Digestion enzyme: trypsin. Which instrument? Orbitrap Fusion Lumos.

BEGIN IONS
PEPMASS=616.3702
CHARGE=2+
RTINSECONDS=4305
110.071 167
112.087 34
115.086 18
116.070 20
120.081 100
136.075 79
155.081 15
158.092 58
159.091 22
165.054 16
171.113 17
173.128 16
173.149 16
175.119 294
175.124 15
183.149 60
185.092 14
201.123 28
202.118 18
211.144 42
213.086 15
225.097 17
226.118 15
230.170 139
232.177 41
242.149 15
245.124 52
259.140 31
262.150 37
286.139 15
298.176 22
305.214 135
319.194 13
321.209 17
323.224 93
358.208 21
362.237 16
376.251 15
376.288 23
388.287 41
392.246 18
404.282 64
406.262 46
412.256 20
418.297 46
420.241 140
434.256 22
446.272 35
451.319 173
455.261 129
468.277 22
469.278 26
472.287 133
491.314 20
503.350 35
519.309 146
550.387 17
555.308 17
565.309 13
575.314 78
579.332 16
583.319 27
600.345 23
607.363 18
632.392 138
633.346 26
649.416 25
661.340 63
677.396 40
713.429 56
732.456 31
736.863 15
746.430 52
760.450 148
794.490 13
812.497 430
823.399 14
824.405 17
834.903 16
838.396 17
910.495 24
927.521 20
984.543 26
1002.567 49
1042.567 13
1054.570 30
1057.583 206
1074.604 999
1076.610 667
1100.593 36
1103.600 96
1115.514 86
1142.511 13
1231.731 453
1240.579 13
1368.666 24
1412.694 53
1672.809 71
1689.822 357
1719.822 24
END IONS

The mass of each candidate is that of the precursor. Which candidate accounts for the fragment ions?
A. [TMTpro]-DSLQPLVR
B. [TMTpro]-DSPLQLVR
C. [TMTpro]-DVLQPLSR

Answer: C ([TMTpro]-DVLQPLSR).

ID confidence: almost certain
Marked peaks: immonium R-17 at 112.087 | y1-17 at 158.092 | y1 at 175.119 | y2-17 at 245.124 | y2 at 262.150 | int PLS at 298.176 | intact tag at 305.214 | y3-17 at 358.208 | a1 at 392.246 | b1 at 420.241 | y4-17 at 455.261 | y4 at 472.287 | a2 at 491.314 | b2 at 519.309 | y5-17 at 583.319 | y5 at 600.345 | parent-18^2 at 607.363 | b3 at 632.392 | y6 at 713.429 | a4 at 732.456 | b4 at 760.450 | y7-18 at 794.490 | y7 at 812.497 | parent at 1231.731